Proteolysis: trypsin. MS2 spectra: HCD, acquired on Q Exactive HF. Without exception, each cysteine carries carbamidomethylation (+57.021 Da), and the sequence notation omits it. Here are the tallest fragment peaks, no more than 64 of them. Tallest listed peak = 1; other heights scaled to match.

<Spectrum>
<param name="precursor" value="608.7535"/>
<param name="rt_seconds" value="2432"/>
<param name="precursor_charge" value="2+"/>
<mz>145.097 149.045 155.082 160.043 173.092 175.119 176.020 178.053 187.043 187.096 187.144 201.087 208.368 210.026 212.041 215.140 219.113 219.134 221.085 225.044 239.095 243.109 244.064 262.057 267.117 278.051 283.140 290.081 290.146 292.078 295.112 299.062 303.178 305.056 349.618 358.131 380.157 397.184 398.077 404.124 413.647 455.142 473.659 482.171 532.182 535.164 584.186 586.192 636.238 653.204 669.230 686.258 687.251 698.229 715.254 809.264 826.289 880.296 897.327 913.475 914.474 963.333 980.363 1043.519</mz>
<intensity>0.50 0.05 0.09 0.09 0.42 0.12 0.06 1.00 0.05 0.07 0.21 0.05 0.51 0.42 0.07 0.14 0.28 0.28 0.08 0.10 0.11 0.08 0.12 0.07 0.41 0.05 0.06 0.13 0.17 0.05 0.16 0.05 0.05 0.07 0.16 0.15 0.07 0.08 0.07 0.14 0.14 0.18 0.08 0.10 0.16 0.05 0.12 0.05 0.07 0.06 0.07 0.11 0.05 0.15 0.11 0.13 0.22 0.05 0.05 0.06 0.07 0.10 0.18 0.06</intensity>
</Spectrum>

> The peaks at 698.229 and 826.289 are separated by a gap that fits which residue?
Between the peaks lies a gap of 128.060, matching glutamine (Q), for which the residue mass is 128.059.

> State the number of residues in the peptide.
Number of residues: 10.

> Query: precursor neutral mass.
1215.492 Da, calculated as (m/z − 1.00728) × 2.

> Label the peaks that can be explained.
267.117 (a2); 219.134 (y2); 826.289 (b6); 980.363 (b8-18); 455.142 (b3); 532.182 (int. CENQ); 295.112 (b2); 698.229 (b5); 404.124 (int. CEN); 809.264 (b6-17); 584.186 (b4); 880.296 (b7-17); 897.327 (b7); 535.164 (int. MCEN)

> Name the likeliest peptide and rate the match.
YMCENQATIS [secure]

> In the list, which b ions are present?
b2, b3, b4, b5, b6 and b7.

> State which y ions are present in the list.
y2.

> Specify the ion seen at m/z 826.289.
That's b6 at m/z 826.289, in other words the first 6 residues (YMCENQ), charge 1+.

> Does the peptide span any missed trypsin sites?
It has none.